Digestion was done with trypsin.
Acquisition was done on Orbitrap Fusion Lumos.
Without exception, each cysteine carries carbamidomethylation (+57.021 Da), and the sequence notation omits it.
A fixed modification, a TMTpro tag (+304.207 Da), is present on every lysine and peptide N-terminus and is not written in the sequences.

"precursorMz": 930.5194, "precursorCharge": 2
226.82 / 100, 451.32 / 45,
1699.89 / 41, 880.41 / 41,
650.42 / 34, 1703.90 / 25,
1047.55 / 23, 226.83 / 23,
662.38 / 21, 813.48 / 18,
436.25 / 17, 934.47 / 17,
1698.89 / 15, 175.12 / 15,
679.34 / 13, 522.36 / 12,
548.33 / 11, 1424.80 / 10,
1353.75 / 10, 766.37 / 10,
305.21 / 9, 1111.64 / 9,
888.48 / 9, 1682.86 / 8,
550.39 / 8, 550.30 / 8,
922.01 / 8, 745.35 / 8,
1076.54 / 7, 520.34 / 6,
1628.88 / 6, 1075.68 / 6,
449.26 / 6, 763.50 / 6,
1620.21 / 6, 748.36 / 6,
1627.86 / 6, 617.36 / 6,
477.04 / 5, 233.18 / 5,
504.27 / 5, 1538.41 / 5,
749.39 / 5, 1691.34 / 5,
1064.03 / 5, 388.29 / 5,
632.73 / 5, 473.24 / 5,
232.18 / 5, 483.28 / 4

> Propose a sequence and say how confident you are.
MANQANIPVITLDR (almost certain)

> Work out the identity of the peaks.
mz,ion
175.12,y1
305.21,whole tag
436.25,b1
504.27,y4
617.36,y5
749.39,b4
813.48,y7
922.01,parent-NH3(2+)
934.47,b6
1047.55,b7
1111.64,y10
1353.75,y12

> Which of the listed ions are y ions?
y1, y4, y5, y7, y10 and y12.

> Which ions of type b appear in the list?
b1, b4, b6 and b7.